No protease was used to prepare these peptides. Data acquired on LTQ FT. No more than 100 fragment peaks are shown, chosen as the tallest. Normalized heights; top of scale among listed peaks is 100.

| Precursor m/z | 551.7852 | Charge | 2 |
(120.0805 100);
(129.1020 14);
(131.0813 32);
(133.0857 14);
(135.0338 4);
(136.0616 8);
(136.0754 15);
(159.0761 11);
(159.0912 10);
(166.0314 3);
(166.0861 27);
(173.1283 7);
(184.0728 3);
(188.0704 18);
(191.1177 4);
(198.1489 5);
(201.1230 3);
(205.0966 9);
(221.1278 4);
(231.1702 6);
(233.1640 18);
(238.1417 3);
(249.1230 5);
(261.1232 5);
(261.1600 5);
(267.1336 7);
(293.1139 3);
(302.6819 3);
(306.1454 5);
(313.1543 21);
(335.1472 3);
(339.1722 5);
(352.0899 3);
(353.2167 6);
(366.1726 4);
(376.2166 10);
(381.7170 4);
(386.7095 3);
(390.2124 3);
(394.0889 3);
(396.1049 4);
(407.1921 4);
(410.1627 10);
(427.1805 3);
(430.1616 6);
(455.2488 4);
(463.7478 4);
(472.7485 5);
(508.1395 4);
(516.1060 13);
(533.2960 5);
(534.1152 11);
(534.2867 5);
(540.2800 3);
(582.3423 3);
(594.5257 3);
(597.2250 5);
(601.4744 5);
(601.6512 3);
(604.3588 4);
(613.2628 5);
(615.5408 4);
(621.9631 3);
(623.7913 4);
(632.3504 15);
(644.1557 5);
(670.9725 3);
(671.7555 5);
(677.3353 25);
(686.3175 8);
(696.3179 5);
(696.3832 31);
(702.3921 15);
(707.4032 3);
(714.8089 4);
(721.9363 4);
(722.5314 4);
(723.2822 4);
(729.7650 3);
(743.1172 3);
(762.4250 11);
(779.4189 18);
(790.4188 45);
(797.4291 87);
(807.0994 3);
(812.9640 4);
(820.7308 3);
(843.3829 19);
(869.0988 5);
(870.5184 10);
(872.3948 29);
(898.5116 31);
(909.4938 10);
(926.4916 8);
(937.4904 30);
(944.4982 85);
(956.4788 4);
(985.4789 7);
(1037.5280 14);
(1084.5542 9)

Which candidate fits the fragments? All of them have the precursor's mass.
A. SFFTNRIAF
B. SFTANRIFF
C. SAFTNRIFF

Select C (SAFTNRIFF). Looking at matched b and y ions, we get 2 for A, 9 for B and 14 for C.

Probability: 99%
Peaks accounted for: {"120.08": "immonium F", "131.08": "a2", "159.08": "b2", "166.09": "y1", "221.13": "int. FT-CO", "233.16": "int. IF-CO", "249.12": "int. FT", "261.16": "int. IF", "306.15": "b3", "313.15": "y2", "339.17": "b6^2", "386.71": "b7-H2O^2", "390.21": "y6-H2O^2", "407.19": "b4", "463.75": "y7-H2O^2", "472.75": "y7^2", "582.34": "y4", "677.34": "b6", "696.38": "y5", "762.43": "a7", "779.42": "y6-H2O", "790.42": "b7", "797.43": "y6", "909.49": "a8", "926.49": "y7-H2O", "937.49": "b8", "944.50": "y7"}